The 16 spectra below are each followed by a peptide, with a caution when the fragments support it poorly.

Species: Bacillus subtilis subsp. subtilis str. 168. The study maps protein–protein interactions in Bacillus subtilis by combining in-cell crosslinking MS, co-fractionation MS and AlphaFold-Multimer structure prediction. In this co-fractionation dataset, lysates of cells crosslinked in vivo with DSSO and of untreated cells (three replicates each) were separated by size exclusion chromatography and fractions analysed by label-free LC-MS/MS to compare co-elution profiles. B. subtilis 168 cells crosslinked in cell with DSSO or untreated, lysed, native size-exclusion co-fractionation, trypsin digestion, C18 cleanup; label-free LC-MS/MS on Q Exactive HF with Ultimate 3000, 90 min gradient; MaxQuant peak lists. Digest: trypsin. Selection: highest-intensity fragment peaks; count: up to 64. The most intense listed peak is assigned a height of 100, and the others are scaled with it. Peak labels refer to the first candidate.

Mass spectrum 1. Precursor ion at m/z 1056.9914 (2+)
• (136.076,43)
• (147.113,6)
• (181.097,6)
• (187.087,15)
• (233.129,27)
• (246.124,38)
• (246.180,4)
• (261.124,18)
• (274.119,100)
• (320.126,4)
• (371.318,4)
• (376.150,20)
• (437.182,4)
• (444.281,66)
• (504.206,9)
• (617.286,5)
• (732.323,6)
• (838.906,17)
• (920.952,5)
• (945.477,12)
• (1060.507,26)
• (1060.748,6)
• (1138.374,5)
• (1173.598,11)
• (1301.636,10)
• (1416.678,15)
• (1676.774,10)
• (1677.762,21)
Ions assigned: 147.113 y1 +K, 246.180 y2 +V, 444.281 y4 +PT, 945.477 y8, 1060.507 y9 +D, 1173.598 y10 +L, 1301.636 y11 +Q, 1416.678 y12 +D, 1676.774 y14 +PY, 838.906 y14 2+, 274.119 b2 +SW, 437.182 b3 +Y, 246.124 a2, 233.129 internal YP-CO, 261.124 internal YP, 376.150 internal PYD, 504.206 internal PYDQ, 136.076 immonium Y
Interpretation: SWYPYDQLDE(me)ETQPTVK, probability 40%; SWYPYDQLDEE(me)TQPTVK, probability 40%

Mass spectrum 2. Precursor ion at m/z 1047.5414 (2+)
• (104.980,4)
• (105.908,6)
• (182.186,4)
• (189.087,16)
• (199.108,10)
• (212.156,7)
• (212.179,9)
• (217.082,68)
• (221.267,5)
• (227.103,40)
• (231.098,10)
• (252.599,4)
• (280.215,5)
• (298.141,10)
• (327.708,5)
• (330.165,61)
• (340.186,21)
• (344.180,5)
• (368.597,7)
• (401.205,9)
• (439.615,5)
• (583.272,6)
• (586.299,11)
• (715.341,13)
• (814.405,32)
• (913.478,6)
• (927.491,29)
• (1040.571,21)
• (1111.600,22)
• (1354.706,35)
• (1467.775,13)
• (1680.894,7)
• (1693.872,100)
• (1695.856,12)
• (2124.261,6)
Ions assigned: 586.299 y4, 715.341 y5 +E, 814.405 y6 +V, 927.491 y7 +I, 1040.571 y8 +L, 1111.600 y9 +A, 1354.706 y11 +NE, 1467.775 y12 +I, 1693.872 y14 +PE, 217.082 b2 +SE, 330.165 b3 +L, 401.205 b4 +A, 189.087 a2, 199.108 internal PE-CO, 227.103 internal PE, 298.141 internal APE, 340.186 internal PEI, 583.272 internal PEINE
Interpretation: SELAPEINEALIVEFYSR(me), probability 50%; SELAPEINEALIVE(me)FYSR, probability 35%

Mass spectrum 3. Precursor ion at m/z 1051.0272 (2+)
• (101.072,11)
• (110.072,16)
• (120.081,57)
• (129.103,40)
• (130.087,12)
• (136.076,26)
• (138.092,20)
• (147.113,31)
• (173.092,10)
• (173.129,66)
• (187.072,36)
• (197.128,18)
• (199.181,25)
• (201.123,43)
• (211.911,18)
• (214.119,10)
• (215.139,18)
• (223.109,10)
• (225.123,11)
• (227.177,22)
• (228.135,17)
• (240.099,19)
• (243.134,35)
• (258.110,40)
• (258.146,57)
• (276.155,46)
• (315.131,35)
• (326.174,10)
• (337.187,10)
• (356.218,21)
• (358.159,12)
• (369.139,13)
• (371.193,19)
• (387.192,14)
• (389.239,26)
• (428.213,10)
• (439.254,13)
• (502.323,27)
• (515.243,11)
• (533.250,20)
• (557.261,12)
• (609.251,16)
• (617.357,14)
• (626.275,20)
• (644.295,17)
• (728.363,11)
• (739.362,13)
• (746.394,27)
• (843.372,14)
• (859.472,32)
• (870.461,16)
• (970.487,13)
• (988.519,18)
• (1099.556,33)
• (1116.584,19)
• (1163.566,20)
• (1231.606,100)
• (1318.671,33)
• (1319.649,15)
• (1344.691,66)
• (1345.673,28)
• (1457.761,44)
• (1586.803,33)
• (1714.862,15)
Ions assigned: 147.113 y1 +K, 276.155 y2 +E, 389.239 y3 +I, 502.323 y4 +L, 617.357 y5 +D, 746.394 y6 +E, 859.472 y7 +I, 988.519 y8 +E, 1116.584 y9 +Q, 1231.606 y10 +D, 1344.691 y11 +L, 1457.761 y12 +L, 1586.803 y13 +E, 1714.862 y14 +Q, 201.123 b2 +SL, 258.146 b3 +G, 387.192 b4 +E, 515.243 b5 +Q, 644.295 b6 +E, 870.461 b8 +LL, 129.103 y1-H2O, 130.087 y1-NH3, 1099.556 y9-NH3, 626.275 b6-H2O, 739.362 b7-H2O, 173.129 a2, 187.072 internal GE, 199.181 internal LL-CO, 215.139 internal EL-CO, 225.123 internal EL-H2O, 227.177 internal LL, 240.099 internal EQ-H2O, 243.134 internal EL, 258.110 internal EQ, 315.131 internal GEQ, 356.218 internal ELL, 358.159 internal IED, 371.193 internal QEL, 428.213 internal LGEQ, 101.072 immonium Q
Interpretation: SLGEQELLDQEIEDLIEK, probability 99%
Mass error: -3.6 ppm
Matched intensity: 73%
Bond coverage: 16 of 17
Residues the ladder does not order: S1-L2

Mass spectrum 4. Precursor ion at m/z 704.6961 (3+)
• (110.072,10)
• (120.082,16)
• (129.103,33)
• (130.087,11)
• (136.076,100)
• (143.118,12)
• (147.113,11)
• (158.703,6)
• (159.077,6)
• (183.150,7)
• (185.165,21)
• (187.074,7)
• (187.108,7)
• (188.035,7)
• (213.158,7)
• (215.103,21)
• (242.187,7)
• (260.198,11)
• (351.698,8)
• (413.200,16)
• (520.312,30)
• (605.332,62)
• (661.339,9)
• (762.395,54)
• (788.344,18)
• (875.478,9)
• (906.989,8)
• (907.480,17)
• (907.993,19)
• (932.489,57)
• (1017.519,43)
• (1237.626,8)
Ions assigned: 147.113 y1 +K, 260.198 y2 +I, 661.339 y5 +E(me)EE, 762.395 y6 +T, 875.478 y7 +L, 932.489 y8 +G, 605.332 b5, 351.698 b6 2+ +P, 1017.519 b9 +LSD, 1237.626 b11 +YG, 129.103 y1-H2O, 130.087 y1-NH3, 242.187 y2-H2O, 120.082 immonium F, 136.076 immonium Y
Interpretation: KSELFPLSDYGLTE(me)EEIK, probability 30%; KSELFPLSDYGLTEE(me)EIK, probability 30%; KSELFPLSDYGLTEEE(me)IK, probability 30%

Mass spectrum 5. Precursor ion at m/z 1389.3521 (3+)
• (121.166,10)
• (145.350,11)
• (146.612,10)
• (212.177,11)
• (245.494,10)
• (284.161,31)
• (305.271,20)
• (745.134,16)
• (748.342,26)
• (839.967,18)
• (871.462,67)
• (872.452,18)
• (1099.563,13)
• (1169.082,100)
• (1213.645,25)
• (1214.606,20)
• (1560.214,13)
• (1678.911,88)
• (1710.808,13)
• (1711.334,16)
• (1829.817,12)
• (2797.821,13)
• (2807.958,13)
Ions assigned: 871.462 y7, 1099.563 y9 +EV, 1678.911 y15, 839.967 y15 2+, 1213.645 y21 2+, 284.161 b3-H2O
Interpretation: STLFNAITQAGAESANYPFC[+71.0371]TIDPNVGIVEVPDDRLQK as its M+1 isotope, probability 30%; STLFN[+0.9840]AITQAGAESANYPFC[+71.0371]TIDPNVGIVEVPDDRLQK, probability 10%; STLFNAITQAGAESAN[+0.9840]YPFC[+71.0371]TIDPNVGIVEVPDDRLQK, probability 10%

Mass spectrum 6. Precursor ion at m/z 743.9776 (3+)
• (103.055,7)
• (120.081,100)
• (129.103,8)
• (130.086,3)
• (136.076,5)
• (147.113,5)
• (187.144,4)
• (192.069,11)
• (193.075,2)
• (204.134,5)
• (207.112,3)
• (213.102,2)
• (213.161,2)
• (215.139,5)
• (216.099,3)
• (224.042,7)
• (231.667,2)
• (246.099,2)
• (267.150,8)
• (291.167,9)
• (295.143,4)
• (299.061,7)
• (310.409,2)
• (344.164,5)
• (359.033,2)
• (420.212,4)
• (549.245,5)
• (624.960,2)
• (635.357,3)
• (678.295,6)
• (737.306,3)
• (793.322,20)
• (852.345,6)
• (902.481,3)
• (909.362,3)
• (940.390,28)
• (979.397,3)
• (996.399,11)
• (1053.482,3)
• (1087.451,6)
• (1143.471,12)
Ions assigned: 147.113 y1 +K, 204.134 y2 +G, 291.167 y3 +S, 420.212 y4 +E, 549.245 y5 +E, 678.295 y6 +E, 793.322 y7 +D, 940.390 y8 +F, 1087.451 y9 +F, 216.099 b2 +TN, 852.345 b7, 909.362 b8 +G, 996.399 b9 +S, 1143.471 b10 +F, 129.103 y1-H2O, 130.086 y1-NH3, 267.150 internal FF-CO, 295.143 internal FF, 120.081 immonium F, 136.076 immonium Y
Interpretation: TNDRYSN(deam)GSFFFDEEESGK, probability 95%
Mass error: -1.1 ppm
Matched intensity: 75%
Bond coverage: 13 of 18
Residues the ladder does not order: T1-N2, D3-N7

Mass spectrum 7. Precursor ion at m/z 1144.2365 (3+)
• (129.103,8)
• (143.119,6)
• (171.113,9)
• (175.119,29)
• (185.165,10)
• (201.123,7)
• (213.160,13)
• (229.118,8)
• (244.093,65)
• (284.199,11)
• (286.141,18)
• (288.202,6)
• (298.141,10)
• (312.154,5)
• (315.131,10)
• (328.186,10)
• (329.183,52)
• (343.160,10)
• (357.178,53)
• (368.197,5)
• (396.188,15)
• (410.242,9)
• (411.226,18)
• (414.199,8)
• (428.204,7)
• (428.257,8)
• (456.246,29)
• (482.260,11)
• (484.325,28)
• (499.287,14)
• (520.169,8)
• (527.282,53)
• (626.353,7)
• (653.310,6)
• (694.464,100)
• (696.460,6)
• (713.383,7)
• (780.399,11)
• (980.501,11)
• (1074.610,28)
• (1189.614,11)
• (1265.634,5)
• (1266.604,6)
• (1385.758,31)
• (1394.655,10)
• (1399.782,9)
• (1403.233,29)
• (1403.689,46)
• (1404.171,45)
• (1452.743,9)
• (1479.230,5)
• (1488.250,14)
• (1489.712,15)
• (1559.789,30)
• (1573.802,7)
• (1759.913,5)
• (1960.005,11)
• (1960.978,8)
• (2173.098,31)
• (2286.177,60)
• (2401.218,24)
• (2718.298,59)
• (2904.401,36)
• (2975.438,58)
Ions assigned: 175.119 y1 +R, 288.202 y2 +L, 484.325 y4 +PV, 694.464 y6 +PL, 1074.610 y9 +HQD, 1189.614 y10 +D, 1385.758 y12 +PV, 1559.789 y13 +C[+71.0371], 780.399 y13 2+, 1759.913 y15 +TV, 1960.005 y17 +GE[+14.0157], 980.501 y17 2+, 2173.098 y19 +NV, 2286.177 y20 +I, 2401.218 y21 +D, 1265.634 y22 2+ +E, 2718.298 y24 +GM, 2904.401 y26 +VS, 1452.743 y26 2+, 2975.438 y27 +A, 1488.250 y27 2+, 244.093 b3 +AGD, 357.178 b4 +L, 456.246 b5 +V, 527.282 b6 +A, 626.353 b7 +V, 713.383 b8 +S, 1394.655 y25-NH3 2+, 1479.230 y27-H2O 2+, 329.183 a4, 499.287 a6, 143.119 internal VA-CO, 171.113 internal VA, 185.165 internal LV-CO, 201.123 internal TV, 213.160 internal LV, 229.118 internal DL, 284.199 internal LVA, 286.141 internal GDL, 312.154 internal PVD, 328.186 internal DLV, 343.160 internal DIN, 414.199 internal NVGE[+14.0157]
Interpretation: AGDLVAVSGMEDINVGE[+14.0157]TVC[+71.0371]PVDHQDPLPVLR, probability 40%

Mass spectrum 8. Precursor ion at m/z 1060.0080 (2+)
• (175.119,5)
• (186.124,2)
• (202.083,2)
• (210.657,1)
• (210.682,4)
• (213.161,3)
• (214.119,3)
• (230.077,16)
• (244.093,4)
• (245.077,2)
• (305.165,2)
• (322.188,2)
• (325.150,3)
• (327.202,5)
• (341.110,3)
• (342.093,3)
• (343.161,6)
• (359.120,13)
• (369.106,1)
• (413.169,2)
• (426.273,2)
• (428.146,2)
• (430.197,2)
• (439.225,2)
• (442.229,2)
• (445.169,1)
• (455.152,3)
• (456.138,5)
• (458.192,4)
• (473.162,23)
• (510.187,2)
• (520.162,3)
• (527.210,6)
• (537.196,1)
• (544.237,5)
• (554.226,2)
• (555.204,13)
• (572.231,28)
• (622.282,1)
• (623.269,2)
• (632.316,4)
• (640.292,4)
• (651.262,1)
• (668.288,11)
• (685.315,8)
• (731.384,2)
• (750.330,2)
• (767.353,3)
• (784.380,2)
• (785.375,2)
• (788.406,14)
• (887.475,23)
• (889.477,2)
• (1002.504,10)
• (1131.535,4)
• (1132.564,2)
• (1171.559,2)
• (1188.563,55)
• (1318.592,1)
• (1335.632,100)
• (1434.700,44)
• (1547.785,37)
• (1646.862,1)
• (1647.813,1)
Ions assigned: 175.119 y1 +R, 322.188 y2 +F, 632.316 y6, 731.384 y7 +V, 788.406 y8 +G, 887.475 y9 +V, 1002.504 y10 +D, 1131.535 y11 +E, 1188.563 y12 +G, 1335.632 y13 +F, 1434.700 y14 +V, 1547.785 y15 +L, 1646.862 y16 +V, 230.077 b2 +ND, 359.120 b3 +E, 473.162 b4 +N, 572.231 b5 +V, 685.315 b6 +L, 784.380 b7 +V, 341.110 b3-H2O, 342.093 b3-NH3, 455.152 b4-H2O, 456.138 b4-NH3, 554.226 b5-H2O, 555.204 b5-NH3, 668.288 b6-NH3, 767.353 b7-NH3, 202.083 a2, 445.169 a4, 544.237 a5, 186.124 internal NV-CO, 213.161 internal VL, 214.119 internal NV, 244.093 internal EN, 245.077 internal DE, 325.150 internal ENV-H2O, 327.202 internal NVL, 343.161 internal ENV, 426.273 internal NVLV, 458.192 internal DENV
Interpretation: NDENVLVFGEDVGVN(-nh3)GGVFR, probability 70%

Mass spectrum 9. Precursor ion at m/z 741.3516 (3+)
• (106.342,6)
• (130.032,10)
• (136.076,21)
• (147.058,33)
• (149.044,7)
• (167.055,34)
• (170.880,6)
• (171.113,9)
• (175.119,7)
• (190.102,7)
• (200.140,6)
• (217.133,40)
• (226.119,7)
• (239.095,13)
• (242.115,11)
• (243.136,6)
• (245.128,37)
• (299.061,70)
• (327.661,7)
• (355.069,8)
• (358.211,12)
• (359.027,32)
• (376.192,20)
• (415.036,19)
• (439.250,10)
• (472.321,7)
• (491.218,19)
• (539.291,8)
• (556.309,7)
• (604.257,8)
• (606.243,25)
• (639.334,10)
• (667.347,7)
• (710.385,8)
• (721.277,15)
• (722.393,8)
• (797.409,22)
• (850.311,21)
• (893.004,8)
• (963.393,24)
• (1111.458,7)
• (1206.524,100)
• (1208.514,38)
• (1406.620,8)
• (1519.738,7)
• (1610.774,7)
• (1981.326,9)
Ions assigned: 175.119 y1 +R, 376.192 y3 +SN, 491.218 y4 +D, 606.243 y5 +D, 721.277 y6 +N[+0.9840], 850.311 y7 +E, 963.393 y8 +L, 604.257 y10 2+ +PF, 556.309 b6, 539.291 b6-NH3, 639.334 b7-H2O, 710.385 b8-H2O, 200.140 a2, 358.211 internal IPF
Interpretation: QVVSAATAC[+71.0371]IPFLEN[+0.9840]DDSNR, probability 90%

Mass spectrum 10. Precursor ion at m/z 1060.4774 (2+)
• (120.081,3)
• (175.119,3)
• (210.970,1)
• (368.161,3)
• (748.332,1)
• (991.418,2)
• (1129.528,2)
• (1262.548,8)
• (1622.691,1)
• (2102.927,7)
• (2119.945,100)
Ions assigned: 175.119 y1 +R, 748.332 y7, 991.418 y9 +NE, 1262.548 y11 +RD, 368.161 b3 +YGF, 1129.528 b9, 1622.691 y14-NH3, 2119.945 prec, 120.081 immonium F
Interpretation: YGFIYVDRDNEGNGTFN(-nh3)R, probability 15%; YGFIYVDRDNEGN(-nh3)GTFNR, probability 15%; YGFIYVDRDN(-nh3)EGNGTFNR, probability 5%

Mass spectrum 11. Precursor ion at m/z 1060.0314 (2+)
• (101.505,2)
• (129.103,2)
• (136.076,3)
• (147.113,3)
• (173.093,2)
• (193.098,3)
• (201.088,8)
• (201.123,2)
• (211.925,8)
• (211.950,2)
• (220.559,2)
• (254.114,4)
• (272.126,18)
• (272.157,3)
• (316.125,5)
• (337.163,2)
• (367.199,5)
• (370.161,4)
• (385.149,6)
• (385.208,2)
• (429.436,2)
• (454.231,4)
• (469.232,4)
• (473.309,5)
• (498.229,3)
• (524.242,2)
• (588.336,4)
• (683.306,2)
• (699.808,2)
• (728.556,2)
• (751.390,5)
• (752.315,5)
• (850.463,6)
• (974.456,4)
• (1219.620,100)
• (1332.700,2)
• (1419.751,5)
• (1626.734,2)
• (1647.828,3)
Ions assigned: 147.113 y1 +K, 473.309 y4 +NLV, 588.336 y5 +D, 751.390 y6 +Y, 850.463 y7 +V, 1219.620 y10 +PE(me)E, 1332.700 y11 +I, 1419.751 y12 +S, 1647.828 y14 +NN, 201.088 b2 +EA, 272.126 b3 +A, 385.208 b4 +L, 129.103 y1-H2O, 254.114 b3-H2O, 367.199 b4-H2O, 454.231 b5-H2O, 683.306 b7-NH3, 173.093 a2, 201.123 internal LS, 316.125 internal SNN, 370.161 internal PE(me)E, 469.232 internal PE(me)EV, 136.076 immonium Y
Interpretation: EAALSNNSIPE(me)EVYDNLVK, probability 45%; EAALSNNSIPEE(me)VYDNLVK, probability 45%

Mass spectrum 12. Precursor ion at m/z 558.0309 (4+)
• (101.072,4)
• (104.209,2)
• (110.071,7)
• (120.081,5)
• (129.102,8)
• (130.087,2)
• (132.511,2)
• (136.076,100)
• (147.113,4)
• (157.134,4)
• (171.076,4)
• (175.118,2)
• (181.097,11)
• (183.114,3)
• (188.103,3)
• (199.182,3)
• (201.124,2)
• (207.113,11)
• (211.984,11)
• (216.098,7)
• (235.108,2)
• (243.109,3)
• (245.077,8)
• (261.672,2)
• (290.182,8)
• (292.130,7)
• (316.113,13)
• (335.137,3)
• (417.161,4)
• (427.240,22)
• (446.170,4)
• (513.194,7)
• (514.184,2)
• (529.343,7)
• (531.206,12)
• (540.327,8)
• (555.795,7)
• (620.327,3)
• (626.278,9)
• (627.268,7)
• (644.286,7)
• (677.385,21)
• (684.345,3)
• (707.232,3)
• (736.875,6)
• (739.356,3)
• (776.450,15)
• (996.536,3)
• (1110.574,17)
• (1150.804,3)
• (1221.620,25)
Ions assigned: 290.182 y2 +TR(me), 427.240 y3 +H, 540.327 y4 +L, 677.385 y5 +H, 776.450 y6 +V, 996.536 y8 +GY, 1110.574 y9 +N, 555.795 y9 2+, 736.875 y12 2+ +AYQ, 216.098 b2 +NT, 531.206 b5 +DEA, 644.286 b6 +L, 1221.620 y10-NH3, 513.194 b5-H2O, 514.184 b5-NH3, 626.278 b6-H2O, 627.268 b6-NH3, 739.356 b7-H2O, 188.103 a2, 207.113 internal AY-CO, 235.108 internal AY, 243.109 internal QN, 245.077 internal DE, 292.130 internal YQ, 316.113 internal DEA, 335.137 internal NGY, 417.161 internal TDEA, 101.072 immonium Q, 110.071 immonium H, 136.076 immonium Y
Interpretation: NTDEALLAYQNGYVHLHTR(me), probability 70%

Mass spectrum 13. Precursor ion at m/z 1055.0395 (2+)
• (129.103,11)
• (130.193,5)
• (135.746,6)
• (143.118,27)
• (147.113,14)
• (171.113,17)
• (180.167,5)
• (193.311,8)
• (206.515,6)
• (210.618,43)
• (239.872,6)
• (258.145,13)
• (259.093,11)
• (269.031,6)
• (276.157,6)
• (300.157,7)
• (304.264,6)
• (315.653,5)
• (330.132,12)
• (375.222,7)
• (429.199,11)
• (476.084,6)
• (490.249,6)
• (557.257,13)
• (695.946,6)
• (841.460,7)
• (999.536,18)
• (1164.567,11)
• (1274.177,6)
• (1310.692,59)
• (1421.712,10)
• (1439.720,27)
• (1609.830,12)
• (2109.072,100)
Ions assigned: 147.113 y1 +K, 276.157 y2 +E, 375.222 y3 +V, 490.249 y4 +D, 999.536 y8, 1310.692 y11 +PVD, 1439.720 y12 +E, 1609.830 y14 +GI, 171.113 b2 +AV, 300.157 b3 +E, 429.199 b4 +E, 557.257 b6 +AG, 129.103 y1-H2O, 258.145 y2-H2O, 1421.712 y12-H2O, 143.118 a2, 2109.072 prec, 259.093 internal EE, 330.132 internal EEA
Interpretation: AVEEAGIEPVDRPE(me)IDVEK, probability 55%; AVEEAGIEPVDR(me)PEIDVEK, probability 30%

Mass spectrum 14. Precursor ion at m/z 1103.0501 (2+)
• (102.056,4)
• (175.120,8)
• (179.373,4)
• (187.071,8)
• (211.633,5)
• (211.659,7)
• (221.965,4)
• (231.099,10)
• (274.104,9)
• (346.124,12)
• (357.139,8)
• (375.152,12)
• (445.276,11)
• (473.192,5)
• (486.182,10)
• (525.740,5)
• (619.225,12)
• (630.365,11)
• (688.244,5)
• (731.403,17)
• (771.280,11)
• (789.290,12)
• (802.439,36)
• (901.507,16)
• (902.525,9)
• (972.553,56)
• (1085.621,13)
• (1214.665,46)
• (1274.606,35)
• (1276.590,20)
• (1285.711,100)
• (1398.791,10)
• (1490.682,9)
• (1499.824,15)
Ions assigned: nothing assigned
Interpretation: unknown

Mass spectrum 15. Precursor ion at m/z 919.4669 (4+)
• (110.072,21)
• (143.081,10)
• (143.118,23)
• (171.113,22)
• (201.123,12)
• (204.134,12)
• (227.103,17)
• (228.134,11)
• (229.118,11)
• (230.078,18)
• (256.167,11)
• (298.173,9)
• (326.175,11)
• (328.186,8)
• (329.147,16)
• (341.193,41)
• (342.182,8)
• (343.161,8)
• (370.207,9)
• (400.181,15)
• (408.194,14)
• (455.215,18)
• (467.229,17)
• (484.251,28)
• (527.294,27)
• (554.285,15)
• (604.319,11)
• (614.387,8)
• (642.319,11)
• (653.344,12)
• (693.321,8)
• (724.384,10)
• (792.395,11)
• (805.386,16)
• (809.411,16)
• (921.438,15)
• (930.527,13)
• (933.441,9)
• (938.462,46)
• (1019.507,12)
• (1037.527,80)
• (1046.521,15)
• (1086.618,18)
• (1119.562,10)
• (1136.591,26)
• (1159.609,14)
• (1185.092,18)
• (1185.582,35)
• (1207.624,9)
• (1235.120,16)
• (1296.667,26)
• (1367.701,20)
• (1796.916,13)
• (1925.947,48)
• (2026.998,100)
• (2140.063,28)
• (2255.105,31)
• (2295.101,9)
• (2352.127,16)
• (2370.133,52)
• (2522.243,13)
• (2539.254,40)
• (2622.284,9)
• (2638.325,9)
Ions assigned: nothing assigned
Interpretation: no confident match

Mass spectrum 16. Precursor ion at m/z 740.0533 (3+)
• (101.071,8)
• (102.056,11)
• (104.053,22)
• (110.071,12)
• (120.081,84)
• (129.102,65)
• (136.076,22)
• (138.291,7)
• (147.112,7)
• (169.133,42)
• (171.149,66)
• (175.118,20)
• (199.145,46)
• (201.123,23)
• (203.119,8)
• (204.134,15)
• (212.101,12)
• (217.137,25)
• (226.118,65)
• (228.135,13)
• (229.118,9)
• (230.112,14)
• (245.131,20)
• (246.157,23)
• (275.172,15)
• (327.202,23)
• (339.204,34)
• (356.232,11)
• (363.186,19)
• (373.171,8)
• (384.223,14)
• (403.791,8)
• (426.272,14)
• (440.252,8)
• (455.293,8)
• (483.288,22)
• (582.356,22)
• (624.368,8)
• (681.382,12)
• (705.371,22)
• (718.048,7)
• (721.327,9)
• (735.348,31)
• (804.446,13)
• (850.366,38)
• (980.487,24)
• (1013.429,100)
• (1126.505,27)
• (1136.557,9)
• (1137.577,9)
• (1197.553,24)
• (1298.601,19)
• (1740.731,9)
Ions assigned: 175.118 y1 +R, 246.157 y2 +A, 735.348 y6, 850.366 y7 +D, 1013.429 y8 +Y, 1126.505 y9 +I, 1197.553 y10 +A, 1298.601 y11 +T, 199.145 b2 +VV, 327.202 b4 +AG, 426.272 b5 +V, 483.288 b6 +G, 582.356 b7 +V, 171.149 a2, 455.293 a6, 226.118 internal PQ, 228.135 internal VAG, 339.204 internal PQI, 440.252 internal PQIT, 624.368 internal PQITAI, 101.071 immonium Q, 136.076 immonium Y
Interpretation: VVAGVGVPQITAIYDC[+71.0371]ATE[+14.0157]AR, probability 25%; VVAGVGVPQITAIYD[+14.0157]C[+71.0371]ATEAR, probability 10%